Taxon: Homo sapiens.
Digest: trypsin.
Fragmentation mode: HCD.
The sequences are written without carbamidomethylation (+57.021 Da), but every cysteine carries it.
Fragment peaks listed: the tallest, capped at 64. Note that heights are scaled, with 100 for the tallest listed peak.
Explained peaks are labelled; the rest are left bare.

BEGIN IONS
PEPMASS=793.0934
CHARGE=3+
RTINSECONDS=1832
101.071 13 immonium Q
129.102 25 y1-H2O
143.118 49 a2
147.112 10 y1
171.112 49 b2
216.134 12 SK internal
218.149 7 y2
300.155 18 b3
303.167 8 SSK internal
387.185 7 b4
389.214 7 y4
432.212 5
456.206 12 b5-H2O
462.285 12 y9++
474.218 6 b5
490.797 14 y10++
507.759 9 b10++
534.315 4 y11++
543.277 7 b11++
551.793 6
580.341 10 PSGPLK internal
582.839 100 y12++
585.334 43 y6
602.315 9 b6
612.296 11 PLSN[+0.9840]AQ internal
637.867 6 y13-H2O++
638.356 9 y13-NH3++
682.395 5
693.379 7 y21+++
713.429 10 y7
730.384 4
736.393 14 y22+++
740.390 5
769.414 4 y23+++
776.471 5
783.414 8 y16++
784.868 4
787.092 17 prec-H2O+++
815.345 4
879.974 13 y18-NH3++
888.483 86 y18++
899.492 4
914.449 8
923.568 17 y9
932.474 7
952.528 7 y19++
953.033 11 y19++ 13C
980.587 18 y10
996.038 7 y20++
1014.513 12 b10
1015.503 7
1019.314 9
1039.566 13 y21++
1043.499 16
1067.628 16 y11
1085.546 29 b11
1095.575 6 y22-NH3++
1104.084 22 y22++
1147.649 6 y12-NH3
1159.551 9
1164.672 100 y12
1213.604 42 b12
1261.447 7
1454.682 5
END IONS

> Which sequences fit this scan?
AVESSKPLSN[+0.9840]AQPSGPLKPVGNAK
How sure: almost certain
Next best: none